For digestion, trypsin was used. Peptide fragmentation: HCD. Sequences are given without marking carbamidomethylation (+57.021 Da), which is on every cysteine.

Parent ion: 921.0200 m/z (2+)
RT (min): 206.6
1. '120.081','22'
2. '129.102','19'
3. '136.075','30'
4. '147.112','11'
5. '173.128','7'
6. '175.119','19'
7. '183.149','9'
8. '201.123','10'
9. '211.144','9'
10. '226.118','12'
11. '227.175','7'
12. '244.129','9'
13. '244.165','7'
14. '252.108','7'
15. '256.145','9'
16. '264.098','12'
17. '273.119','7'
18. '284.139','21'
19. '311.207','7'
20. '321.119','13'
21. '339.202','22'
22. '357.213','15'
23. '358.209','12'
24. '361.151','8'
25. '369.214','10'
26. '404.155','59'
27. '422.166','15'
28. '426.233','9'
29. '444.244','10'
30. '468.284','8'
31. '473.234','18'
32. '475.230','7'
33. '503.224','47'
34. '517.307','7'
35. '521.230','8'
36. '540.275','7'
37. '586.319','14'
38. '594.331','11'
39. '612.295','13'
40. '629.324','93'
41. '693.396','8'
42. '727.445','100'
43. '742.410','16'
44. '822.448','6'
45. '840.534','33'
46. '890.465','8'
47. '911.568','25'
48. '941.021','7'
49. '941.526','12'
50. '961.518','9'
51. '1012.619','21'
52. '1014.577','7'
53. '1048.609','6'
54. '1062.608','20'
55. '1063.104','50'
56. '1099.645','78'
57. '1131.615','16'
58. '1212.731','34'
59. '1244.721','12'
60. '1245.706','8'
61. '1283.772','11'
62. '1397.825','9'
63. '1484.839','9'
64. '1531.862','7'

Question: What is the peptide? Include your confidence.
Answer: (+43.01)-LSLSNAISTALPLTQLR [firm]

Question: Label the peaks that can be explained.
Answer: 129.102 a1, 173.128 internal SL-CO, 175.119 y1, 183.149 internal LP-CO, 201.123 internal SL, 211.144 internal LP, 226.118 b2-H2O, 244.129 b2, 273.119 internal SNA, 339.202 b3-H2O, 357.213 b3, 426.233 b4-H2O, 444.244 b4, 517.307 y4, 540.275 b5-H2O, 612.295 b6-NH3, 629.324 b6, 727.445 y6, 742.410 b7, 840.534 y7, 911.568 y8, 1012.619 y9, 1099.645 y10, 1212.731 y11, 1283.772 y12, 1484.839 y14

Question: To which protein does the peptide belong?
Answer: Cytoplasmic dynein 1 heavy chain 1 (DYNC1H1, Q14204), residues 4575 to 4591.

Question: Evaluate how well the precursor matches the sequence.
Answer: Theoretical m/z = 921.0282, thus error = -8.9 ppm.

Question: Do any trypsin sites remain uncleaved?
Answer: Missed cleavages: none.